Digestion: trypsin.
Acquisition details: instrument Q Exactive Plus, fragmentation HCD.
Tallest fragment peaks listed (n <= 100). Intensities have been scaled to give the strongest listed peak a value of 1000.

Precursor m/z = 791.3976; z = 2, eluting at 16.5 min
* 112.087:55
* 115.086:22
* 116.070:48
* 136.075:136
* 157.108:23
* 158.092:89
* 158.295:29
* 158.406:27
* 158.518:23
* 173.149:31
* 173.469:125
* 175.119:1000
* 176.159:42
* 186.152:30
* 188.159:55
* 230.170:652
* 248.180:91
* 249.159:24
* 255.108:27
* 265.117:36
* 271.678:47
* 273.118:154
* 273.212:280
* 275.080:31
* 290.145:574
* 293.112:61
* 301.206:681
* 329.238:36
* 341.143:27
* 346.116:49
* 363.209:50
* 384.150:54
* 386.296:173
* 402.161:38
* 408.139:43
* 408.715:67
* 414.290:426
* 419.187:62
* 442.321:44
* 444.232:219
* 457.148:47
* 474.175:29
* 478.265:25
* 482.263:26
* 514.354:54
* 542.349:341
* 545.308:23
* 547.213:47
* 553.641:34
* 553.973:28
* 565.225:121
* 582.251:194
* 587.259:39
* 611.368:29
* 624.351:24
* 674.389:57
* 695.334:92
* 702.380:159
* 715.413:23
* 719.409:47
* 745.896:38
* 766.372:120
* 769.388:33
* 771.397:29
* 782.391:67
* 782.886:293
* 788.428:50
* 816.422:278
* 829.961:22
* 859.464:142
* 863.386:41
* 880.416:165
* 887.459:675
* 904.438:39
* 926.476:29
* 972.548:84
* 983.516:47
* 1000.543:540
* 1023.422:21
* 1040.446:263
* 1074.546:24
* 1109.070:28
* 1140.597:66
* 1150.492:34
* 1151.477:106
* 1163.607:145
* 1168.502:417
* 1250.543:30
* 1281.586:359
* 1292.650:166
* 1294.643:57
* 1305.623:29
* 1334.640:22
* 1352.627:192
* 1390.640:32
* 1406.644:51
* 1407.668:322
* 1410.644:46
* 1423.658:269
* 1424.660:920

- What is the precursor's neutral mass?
  The value is 1580.781 Da, the product of (m/z − 1.00728) and 2.

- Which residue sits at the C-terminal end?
  That is arginine (R).

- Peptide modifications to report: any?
  Yep: a TMT 6/10/11-plex tag on the N-terminus and carbamidomethylation on C4.

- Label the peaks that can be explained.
  y1 (175.119) | y2 (290.145) | y3 (419.187) | y4 (582.251) | y5 (695.334) | y6 (766.372) | y7 (880.416) | y8 (1040.446) | y9 (1168.502) | y10 (1281.586) | b1 (301.206) | b2 (414.290) | b3 (542.349) | b4 (702.380) | b5 (816.422) | b6 (887.459) | b7 (1000.543) | b8 (1163.607) | b9 (1292.650) | b10 (1407.668) | y1-H2O (157.108) | y1-NH3 (158.092) | y2-NH3 (273.118) | y3-NH3 (402.161) | y4-NH3 (565.225) | y7-NH3 (863.386) | y8-NH3 (1023.422) | y9-H2O (1150.492) | y9-NH3 (1151.477) | b7-NH3 (983.516) | b10-NH3 (1390.640) | a1 (273.212) | a2 (386.296) | a3 (514.354) | a4 (674.389) | a5 (788.428) | a6 (859.464) | a7 (972.548) | precursor-H2O++ (782.391) | precursor-NH3++ (782.886) | int YE-CO (265.117) | int C(cam)N (275.080) | int YE (293.112) | int C(cam)NA (346.116) | int YED (408.139) | int QC(cam)NA (474.175) | Imm-R-NH3 (112.087) | Imm-Y (136.075) | intact tag (230.170)

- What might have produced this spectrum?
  {"(tmt)-AIQC(cam)NAIYEDR": "99%"}

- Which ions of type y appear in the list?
  y1, y2, y3, y4, y5, y6, y7, y8, y9 and y10.

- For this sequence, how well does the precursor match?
  Error -0.8 ppm vs. calculated m/z 791.3983.

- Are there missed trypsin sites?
  Zero.